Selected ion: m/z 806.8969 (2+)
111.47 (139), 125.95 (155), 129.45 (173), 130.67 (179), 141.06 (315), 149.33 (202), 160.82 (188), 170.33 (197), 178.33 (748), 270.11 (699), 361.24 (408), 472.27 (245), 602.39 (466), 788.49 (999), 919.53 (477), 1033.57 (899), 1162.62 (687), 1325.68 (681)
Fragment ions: 141.06 b2-H2O, 270.11 b3-H2O, 361.24 y3, 472.27 y4-NH3, 602.39 y5, 788.49 y7, 919.53 y8, 1033.57 y9, 1162.62 y10, 1325.68 y11
Best candidate: GTEYENMSVLQTLK
ID confidence: very strong
Precursor mass error: -1.3 ppm
Bond coverage: 7 of 13
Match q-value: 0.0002
Residues the ladder does not order: G1-E3, S8-V9, L10-Q11, T12-K14

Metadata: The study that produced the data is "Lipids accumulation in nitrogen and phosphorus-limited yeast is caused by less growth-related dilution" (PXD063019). Organisms in this study: Yarrowia lipolytica and Rhodotorula toruloides. The study tests whether lipid accumulation in nitrogen- or phosphorus-limited oleaginous yeasts comes from higher lipid biosynthetic flux or from less dilution by growth, using 13C-glucose tracing and quantitative proteomics in Rhodotorula toruloides and Yarrowia lipolytica. These runs are label-free, absolute-quantification proteomics of R. toruloides lysate spiked with the UPS2 standard and fractionated by reverse-phase HPLC. Conditions of this sample: strain: IFO0880; material: cells; method: label-free data-dependent acquisition, Orbitrap Fusion Lumos. Protein cleavage by trypsin. Fragmentation = HCD.